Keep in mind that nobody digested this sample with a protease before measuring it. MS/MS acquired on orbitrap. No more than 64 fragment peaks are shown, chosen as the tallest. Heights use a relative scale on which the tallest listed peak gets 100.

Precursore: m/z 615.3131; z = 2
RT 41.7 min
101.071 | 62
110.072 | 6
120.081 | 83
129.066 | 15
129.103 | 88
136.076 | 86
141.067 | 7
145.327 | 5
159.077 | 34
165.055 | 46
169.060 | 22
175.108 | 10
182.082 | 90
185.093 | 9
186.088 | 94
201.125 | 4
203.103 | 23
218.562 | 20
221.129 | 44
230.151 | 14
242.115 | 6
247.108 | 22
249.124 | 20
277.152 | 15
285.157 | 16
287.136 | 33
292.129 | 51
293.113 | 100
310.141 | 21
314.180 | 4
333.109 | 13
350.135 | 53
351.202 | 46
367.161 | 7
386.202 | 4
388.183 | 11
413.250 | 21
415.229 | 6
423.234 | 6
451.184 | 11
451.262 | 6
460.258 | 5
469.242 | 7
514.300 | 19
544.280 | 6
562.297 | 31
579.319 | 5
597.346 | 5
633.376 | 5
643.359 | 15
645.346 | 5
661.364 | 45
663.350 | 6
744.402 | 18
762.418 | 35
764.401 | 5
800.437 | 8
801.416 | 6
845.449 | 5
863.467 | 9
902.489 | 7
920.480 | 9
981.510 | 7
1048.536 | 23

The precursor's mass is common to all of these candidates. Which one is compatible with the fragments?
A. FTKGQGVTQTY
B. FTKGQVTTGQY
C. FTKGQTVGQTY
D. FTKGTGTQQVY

B fits best. Matched b and y ions by option: 5 for A, 11 for B, 7 for C and 4 for D.

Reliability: 99%
Interpreted peaks:
101.071  Q immonium
120.081  F immonium
136.076  Y immonium
141.067  int. TG-H2O
159.077  int. TG
175.108  int. TT-CO
182.082  y1
185.093  int. TT-H2O
186.088  int. GQ
201.125  int. VT
203.103  int. TT
221.129  a2
230.151  int. TK
249.124  b2
285.157  int. GQV
287.136  int. TGQ
292.129  y2-H2O
293.113  y2-NH3
310.141  y2
350.135  y3-NH3
367.161  y3
386.202  int. GQVT
388.183  int. TTGQ
413.250  int. KGQV
415.229  int. TKGQ
423.234  b8-H2O++
451.184  y4-NH3
544.280  b5-H2O
562.297  b5
633.376  a6
643.359  b6-H2O
661.364  b6
744.402  b7-H2O
762.418  b7
845.449  b8-H2O
863.467  b8
902.489  b9-H2O
920.480  b9
981.510  y9
1048.536  b10